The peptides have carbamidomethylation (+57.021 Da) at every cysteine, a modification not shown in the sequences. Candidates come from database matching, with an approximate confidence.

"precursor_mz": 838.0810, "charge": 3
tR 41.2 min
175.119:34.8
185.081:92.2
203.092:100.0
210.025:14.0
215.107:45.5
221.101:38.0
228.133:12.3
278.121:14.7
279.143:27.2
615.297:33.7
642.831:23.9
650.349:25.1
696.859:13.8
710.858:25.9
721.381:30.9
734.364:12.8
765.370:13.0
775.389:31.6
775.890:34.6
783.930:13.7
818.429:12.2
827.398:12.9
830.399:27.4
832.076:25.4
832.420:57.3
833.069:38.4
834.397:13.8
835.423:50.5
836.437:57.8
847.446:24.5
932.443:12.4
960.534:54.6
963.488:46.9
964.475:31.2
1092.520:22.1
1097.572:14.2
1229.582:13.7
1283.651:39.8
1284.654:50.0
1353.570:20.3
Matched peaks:
m/z 175.119: y1+
m/z 615.297: y11++
m/z 650.349: y6+
m/z 710.858: b12++
m/z 721.381: y7+
m/z 734.364: b6+
m/z 775.389: b13++
m/z 775.890: b13++ iso1
m/z 830.399: b14-H2O++
m/z 832.076: precursor-H2O+++
m/z 832.420: precursor-NH3+++
m/z 835.423: y8+
m/z 847.446: b7+
m/z 960.534: b8+
m/z 963.488: y9+
m/z 1092.520: y10+
m/z 1097.572: b9+
m/z 1229.582: y11+
m/z 1283.651: b11+
m/z 1284.654: b11+ iso1
Top candidate: AMDRIFILHADHEQNASTSTVR
Match probability: 0.99
Formula: C106H170N34O35S
Precursor error: -3.1 ppm
Backbone bonds with an ion: 11 of 21
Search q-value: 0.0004
Measured neutral mass: 2511.221 Da
Residues whose order the peaks leave open: A1-F6, A10-D11, S17-V21

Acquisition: The protease used was trypsin. Fragmentation: HCD; instrument: Q Exactive HF.